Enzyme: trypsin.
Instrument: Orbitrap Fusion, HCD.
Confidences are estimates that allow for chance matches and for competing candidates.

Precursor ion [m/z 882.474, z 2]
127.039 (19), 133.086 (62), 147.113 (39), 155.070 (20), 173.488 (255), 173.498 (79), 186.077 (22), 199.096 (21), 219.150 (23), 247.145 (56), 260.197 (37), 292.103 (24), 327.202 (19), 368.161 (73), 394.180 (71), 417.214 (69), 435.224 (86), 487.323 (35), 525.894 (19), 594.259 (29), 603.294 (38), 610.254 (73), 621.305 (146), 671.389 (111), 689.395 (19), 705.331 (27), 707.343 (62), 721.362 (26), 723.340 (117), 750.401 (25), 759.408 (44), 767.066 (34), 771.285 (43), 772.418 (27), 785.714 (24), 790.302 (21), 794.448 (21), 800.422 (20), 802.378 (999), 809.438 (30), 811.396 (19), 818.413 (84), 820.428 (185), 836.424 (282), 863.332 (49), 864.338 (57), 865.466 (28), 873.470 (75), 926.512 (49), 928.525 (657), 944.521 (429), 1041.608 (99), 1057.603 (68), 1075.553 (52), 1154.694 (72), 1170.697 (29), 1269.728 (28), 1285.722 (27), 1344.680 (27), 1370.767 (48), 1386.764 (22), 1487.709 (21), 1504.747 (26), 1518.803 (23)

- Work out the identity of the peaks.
  * 147.113 = y1+
* 260.197 = y2+
* 487.323 = y4+
* 928.525 = y8+
* 1041.608 = y9+
* 1154.694 = y10+
* 1269.728 = y11+
* 1370.767 = y12+
* 759.408 = y13++
* 247.145 = b2+
* 394.180 = b3+
* 610.254 = b5+
* 723.340 = b6+
* 836.424 = b7+
* 1504.747 = b13+
* 750.401 = y13-H2O++
* 800.422 = y14-NH3++
* 705.331 = b6-H2O+
* 818.413 = b7-H2O+
* 219.150 = a2+
* 873.470 = precursor-H2O++

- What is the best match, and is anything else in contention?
  FVM(ox)TDLLPGTWQVLK
Confidence: 99%
Next best: none in contention

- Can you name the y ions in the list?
  y1, y2, y4, y8, y9, y10, y11, y12 and y13.